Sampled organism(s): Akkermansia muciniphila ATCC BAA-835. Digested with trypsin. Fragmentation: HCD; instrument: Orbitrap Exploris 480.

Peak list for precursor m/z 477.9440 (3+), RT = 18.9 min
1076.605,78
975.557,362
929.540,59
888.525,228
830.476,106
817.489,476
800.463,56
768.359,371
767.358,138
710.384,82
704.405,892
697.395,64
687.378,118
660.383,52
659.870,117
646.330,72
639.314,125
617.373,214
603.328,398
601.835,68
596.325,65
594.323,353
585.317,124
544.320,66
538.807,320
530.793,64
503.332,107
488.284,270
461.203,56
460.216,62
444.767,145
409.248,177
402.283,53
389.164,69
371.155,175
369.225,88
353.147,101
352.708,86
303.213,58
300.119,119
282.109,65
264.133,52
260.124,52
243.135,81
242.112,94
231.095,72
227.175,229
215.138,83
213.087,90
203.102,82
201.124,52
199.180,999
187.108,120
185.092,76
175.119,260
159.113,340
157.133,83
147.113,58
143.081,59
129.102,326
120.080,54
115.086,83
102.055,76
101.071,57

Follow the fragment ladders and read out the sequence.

The precursor m/z of 477.9440 at charge 3+ translates to a neutral mass of 1430.810 Da.

y-ion ladder, read starting at the C-terminus, from H2O plus a proton (19.018):
y1 175.119: +156.101 = R
y2 303.213: +128.094 = K
y3 402.283: +99.070 = V
y4 503.332: +101.049 = T
y5 617.373: +114.041 = N
y6 704.405: +87.032 = S
y7 817.489: +113.084 = L/I
y8 888.525: +71.036 = A
y9 975.557: +87.032 = S
y10 1076.605: +101.048 = T
From the last y ion to the intact peptide (MH+): 355.21 = an unassigned stretch

The steps fix {355.21}TSALSNTVKR, where a mass stands for residues that they leave open. Mass does not tell L from I, so L stands for either.

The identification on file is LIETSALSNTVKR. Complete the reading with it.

LIE weighs 355.211, for the gap of 355.21.
Total: 1430.809 Da calculated, 1430.810 Da from the precursor.

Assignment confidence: almost certain
Interpreted peaks:
175.119,y1 +R
303.213,y2 +K
402.283,y3 +V
503.332,y4 +T
617.373,y5 +N
704.405,y6 +S
352.708,y6^2
817.489,y7 +L
409.248,y7^2
888.525,y8 +A
444.767,y8^2
975.557,y9 +S
488.284,y9^2
1076.605,y10 +T
538.807,y10^2
603.328,y11^2 +E
659.870,y12^2 +I
227.175,b2 +LI
687.378,y6-NH3
800.463,y7-NH3
594.323,y11-H2O^2
199.180,a2
201.124,LS internal
203.102,ET-CO internal
213.087,ET-H2O internal
215.138,IE-CO internal
231.095,ET internal
242.112,TSA-H2O internal
243.135,IE internal
260.124,TSA internal
389.164,ETSA internal
102.055,imm(E)